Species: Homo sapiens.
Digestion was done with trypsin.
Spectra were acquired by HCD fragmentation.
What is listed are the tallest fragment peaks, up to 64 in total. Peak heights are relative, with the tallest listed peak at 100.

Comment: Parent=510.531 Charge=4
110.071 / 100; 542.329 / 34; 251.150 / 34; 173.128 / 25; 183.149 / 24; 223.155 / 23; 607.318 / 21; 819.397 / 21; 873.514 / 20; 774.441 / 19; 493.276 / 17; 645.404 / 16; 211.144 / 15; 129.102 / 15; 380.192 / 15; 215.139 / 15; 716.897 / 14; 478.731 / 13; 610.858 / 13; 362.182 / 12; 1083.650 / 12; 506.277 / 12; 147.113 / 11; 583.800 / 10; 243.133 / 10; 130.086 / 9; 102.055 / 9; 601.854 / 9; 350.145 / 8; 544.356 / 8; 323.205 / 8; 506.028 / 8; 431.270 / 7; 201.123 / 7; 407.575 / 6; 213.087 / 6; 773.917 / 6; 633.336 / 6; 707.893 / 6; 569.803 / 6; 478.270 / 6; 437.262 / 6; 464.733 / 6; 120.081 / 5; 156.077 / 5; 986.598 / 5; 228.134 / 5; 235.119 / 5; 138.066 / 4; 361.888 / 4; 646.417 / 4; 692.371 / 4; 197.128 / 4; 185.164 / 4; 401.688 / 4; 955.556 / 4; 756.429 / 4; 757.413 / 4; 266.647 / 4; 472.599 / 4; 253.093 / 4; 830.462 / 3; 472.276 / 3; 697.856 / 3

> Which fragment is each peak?
147.113 is y1 | 431.270 is y3 | 544.356 is y4 | 645.404 is y5 | 323.205 is y5^2+ | 774.441 is y6 | 873.514 is y7 | 437.262 is y7^2+ | 986.598 is y8 | 1083.650 is y9 | 542.329 is y9^2+ | 361.888 is y9^3+ | 610.858 is y10^2+ | 407.575 is y10^3+ | 716.897 is y12^2+ | 478.270 is y12^3+ | 773.917 is y13^2+ | 830.462 is y14^2+ | 251.150 is b2 | 380.192 is b3 | 493.276 is b4 | 607.318 is b5 | 819.397 is b7 | 478.731 is b8^2+ | 583.800 is b10^2+ | 633.336 is b11^2+ | 697.856 is b12^2+ | 129.102 is y1-18 | 130.086 is y1-17 | 756.429 is y6-18 | 757.413 is y6-17 | 601.854 is y10-18^2+ | 707.893 is y12-18^2+ | 362.182 is b3-18 | 401.688 is b7-17^2+ | 223.155 is a2 | 506.028 is parent-18^4+ | 506.277 is parent-17^4+ | 183.149 is int PI-28 | 197.128 is int TL-18 | 211.144 is int PI | 213.087 is int PD | 215.139 is int TL | 228.134 is int IN | 235.119 is int HP | 243.133 is int LE | 253.093 is int DH | 350.145 is int PDH | 102.055 is immonium E | 110.071 is immonium H

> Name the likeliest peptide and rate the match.
HLEINPDHPIVETLRQK
Certainty: 99%
Alternatives: -

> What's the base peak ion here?
m/z 110.071 is assigned as immonium H, that is, the immonium ion of histidine.

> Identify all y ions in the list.
y1, y3, y4, y5, y6, y7, y8, y9, y10, y12, y13 and y14.

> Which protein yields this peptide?
Heat shock protein HSP 90-beta (HSP90AB1, P08238), residues 625 to 641.

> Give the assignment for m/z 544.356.
m/z 544.356, ion y4, the last 4 residues (LRQK), charge 1+.